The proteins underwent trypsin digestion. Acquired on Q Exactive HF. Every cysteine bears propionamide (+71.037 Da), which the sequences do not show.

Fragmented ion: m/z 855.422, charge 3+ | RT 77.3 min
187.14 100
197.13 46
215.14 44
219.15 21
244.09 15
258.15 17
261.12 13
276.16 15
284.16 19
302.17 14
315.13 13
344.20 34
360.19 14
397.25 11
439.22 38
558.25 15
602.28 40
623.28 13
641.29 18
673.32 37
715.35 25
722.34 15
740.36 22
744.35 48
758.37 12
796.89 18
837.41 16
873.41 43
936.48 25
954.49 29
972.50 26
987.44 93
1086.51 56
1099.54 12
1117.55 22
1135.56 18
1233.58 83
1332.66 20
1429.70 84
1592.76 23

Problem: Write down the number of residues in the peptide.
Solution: The peptide has 23 residues.

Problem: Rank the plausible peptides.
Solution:
* TISLGGDQTVYPVFVNEAAYYEK (confidence 99%)

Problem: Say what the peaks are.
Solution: 187.14 is a2, 197.13 is b2-18, 215.14 is b2, 244.09 is internal-DQ, 258.15 is y2-18, 261.12 is internal-YP, 276.16 is y2, 284.16 is b3-18, 302.17 is b3, 315.13 is internal-NEA, 344.20 is internal-PVF, 360.19 is internal-VYP, 397.25 is b4-18, 439.22 is y3, 602.28 is y4, 673.32 is y5, 715.35 is y12^2, 744.35 is y6, 796.89 is y13^2, 837.41 is y14-18^2, 954.49 is b10-18, 972.50 is b10, 987.44 is y8, 1086.51 is y9, 1117.55 is b11-18, 1135.56 is b11, 1233.58 is y10, 1429.70 is y12, 1592.76 is y13